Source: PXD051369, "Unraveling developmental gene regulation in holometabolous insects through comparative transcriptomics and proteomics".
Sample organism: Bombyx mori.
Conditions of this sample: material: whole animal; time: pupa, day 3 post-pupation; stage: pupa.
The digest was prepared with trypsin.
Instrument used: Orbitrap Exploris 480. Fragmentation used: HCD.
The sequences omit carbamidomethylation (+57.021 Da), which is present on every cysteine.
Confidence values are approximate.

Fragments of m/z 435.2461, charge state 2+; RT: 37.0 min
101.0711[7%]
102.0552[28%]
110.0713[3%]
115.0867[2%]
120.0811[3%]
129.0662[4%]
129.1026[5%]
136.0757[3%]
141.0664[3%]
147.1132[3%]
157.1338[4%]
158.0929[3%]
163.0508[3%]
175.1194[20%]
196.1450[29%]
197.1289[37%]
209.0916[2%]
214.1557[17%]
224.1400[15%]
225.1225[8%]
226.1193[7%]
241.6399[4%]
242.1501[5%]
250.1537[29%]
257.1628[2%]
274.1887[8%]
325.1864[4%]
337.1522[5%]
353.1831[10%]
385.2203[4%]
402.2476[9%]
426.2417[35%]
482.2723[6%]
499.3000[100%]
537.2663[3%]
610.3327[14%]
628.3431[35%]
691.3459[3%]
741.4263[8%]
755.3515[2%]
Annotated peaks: 175.1194 is y1+, 274.1887 is y2+, 402.2476 is y3+, 499.3000 is y4+, 250.1537 is y4++, 628.3431 is y5+, 741.4263 is y6+, 242.1501 is b2+, 158.0929 is y1-NH3+, 257.1628 is y2-NH3+, 385.2203 is y3-NH3+, 482.2723 is y4-NH3+, 241.6399 is y4-NH3++, 610.3327 is y5-H2O+, 224.1400 is b2-H2O+, 225.1225 is b2-NH3+, 353.1831 is b3-H2O+, 101.0711 is a1+, 214.1557 is a2+, 426.2417 is parent-H2O++, 226.1193 is internal PQ, 325.1864 is internal PQV, 102.0552 is imm E
Interpretation: QLEPQVR (0.99)
Mods: none
Chemical formula: C37H64N12O12
Monoisotopic mass: 868.4767 Da
Precursor mass error: +1.1 ppm
Bond coverage: 6 of 6
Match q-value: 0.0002
Neutral mass: 868.478 Da
Residues the ladder does not order: none